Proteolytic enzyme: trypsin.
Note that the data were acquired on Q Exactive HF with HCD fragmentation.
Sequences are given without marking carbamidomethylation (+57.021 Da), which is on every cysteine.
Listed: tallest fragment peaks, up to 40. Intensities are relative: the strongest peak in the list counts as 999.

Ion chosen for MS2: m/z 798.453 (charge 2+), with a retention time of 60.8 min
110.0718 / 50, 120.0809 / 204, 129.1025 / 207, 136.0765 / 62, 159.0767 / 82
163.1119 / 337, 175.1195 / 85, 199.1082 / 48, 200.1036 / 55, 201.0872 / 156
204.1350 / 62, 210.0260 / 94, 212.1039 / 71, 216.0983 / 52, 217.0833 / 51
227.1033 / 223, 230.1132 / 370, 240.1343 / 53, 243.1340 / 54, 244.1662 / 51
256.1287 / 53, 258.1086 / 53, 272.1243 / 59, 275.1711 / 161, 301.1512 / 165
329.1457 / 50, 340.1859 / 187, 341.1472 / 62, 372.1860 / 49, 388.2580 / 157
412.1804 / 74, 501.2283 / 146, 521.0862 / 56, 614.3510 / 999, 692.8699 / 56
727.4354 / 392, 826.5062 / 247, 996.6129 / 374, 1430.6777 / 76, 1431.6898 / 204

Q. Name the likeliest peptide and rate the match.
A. TGAAEAVGLVLPELAGK (0.99)

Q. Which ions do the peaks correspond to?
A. 204.1350 is y2+ | 275.1711 is y3+ | 388.2580 is y4+ | 614.3510 is y6+ | 727.4354 is y7+ | 826.5062 is y8+ | 996.6129 is y10+ | 159.0767 is b2+ | 230.1132 is b3+ | 301.1512 is b4+ | 501.2283 is b6+ | 129.1025 is y1-H2O+ | 212.1039 is b3-H2O+ | 412.1804 is b5-H2O+ | 199.1082 is int. PE-CO | 200.1036 is int. GAA | 201.0872 is int. AE | 227.1033 is int. PE | 243.1340 is int. EL | 272.1243 is int. AAE | 329.1457 is int. GAAE | 340.1859 is int. LPE